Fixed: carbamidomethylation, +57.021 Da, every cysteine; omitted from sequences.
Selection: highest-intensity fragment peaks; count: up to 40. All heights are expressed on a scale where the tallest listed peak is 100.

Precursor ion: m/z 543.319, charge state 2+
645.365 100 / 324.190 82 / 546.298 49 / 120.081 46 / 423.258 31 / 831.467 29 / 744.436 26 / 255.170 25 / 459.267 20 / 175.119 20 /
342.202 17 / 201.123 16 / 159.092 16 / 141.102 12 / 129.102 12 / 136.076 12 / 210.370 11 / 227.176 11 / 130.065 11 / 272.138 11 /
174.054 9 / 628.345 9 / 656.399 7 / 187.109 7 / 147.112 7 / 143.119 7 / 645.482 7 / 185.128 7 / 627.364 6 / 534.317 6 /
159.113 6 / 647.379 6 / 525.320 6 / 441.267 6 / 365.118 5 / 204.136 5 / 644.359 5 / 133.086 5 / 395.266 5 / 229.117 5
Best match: [Formyl]-LLSVVSGLNR
How sure: 85%
PTMs: formylation on the N-terminus
Bonds covered: 6 of 9
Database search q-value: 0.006
Measured neutral mass: 1084.623 Da
Labelled peaks:
159.113: internal-SV-CO
175.119: y1
187.109: internal-SV
201.123: internal-LS
227.176: a2
255.170: b2
272.138: y2-NH3
324.190: b3-H2O
342.202: b3
423.258: b4-H2O
441.267: b4
459.267: y4
534.317: parent-H2O^2+
546.298: y5
627.364: b6
628.345: y6-NH3
645.365: y6
744.436: y7
831.467: y8

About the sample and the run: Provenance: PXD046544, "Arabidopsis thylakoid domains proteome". The biological source of the sample is Arabidopsis thaliana. Peptides were produced with trypsin as the protease. How were the spectra acquired? On Q Exactive, using HCD.